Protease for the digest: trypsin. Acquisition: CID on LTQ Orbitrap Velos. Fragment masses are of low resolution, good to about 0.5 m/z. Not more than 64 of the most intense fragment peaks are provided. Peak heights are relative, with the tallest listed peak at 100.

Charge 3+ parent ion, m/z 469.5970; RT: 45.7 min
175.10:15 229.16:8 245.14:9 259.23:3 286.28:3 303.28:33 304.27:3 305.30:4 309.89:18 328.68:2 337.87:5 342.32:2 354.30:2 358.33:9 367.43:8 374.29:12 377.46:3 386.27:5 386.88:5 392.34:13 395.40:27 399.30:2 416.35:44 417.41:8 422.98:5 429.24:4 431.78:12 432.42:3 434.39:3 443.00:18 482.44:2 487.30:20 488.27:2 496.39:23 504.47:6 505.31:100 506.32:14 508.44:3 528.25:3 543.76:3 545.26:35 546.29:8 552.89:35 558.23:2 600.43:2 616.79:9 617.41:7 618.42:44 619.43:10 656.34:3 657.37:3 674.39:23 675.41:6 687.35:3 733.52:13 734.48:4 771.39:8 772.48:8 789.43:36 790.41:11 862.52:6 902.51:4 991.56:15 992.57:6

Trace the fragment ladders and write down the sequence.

The precursor sits at m/z 469.5970 with charge 3+, so the neutral mass is 1405.769 Da.

The y series goes from the C-terminus, and its starting value is water plus a proton (19.018):
y1 175.10: +156.08 = R
y2 303.28: +128.18 = Q
y3 416.35: +113.07 = L/I
y4 545.26: +128.91 = E
y5 674.39: +129.13 = E
y6 789.43: +115.04 = D
y7 902.51: +113.08 = L/I
Remaining mass between the last y ion and MH+: 504.27 = perhaps A + E, or L/I + S, or T + V, after taking off the terminal +304.21 (order unknown)

b series, N-terminal residue first, counted from a proton (1.007):
b1 392.34: +391.33 = S with the terminal +304.21
b2 505.31: +112.97 = L/I
b3 618.42: +113.11 = L/I
b4 733.52: +115.10 = D
b5 862.52: +129.00 = E
b6 991.56: +129.04 = E
Remainder from the last b ion to MH+ minus water: 397.21 = residues left unassigned

For the matched peptide, [+304.2054]-SILDEELQR, the calculated mass is 1405.772 Da. These steps cannot tell L from I.

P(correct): 99%
Ion assignments: 175.10 (y(1)), 286.28 (y(2)-NH3), 303.28 (y(2)), 309.89 (b(3)^2), 337.87 (y(5)^2), 358.33 (b(4)-H2O^2), 367.43 (b(4)^2), 386.27 (y(6)-H2O^2), 392.34 (b(1)), 395.40 (y(6)^2), 399.30 (y(3)-NH3), 416.35 (y(3)), 417.41 (y(3) isotope), 431.78 (b(5)^2), 443.00 (y(7)-H2O^2), 487.30 (b(6)-H2O^2 or b(2)-H2O), 496.39 (b(6)^2), 505.31 (b(2)), 506.32 (b(2) isotope), 508.44 (y(8)^2), 545.26 (y(4)), 546.29 (y(4) isotope), 552.89 (b(7)^2), 600.43 (b(3)-H2O), 616.79 (b(8)^2), 618.42 (b(3)), 619.43 (b(3) isotope), 656.34 (y(5)-H2O), 657.37 (y(5)-NH3), 674.39 (y(5)), 675.41 (y(5) isotope), 733.52 (b(4)), 734.48 (b(4) isotope), 771.39 (y(6)-H2O), 789.43 (y(6)), 790.41 (y(6) isotope), 862.52 (b(5)), 902.51 (y(7)), 991.56 (b(6)), 992.57 (b(6) isotope)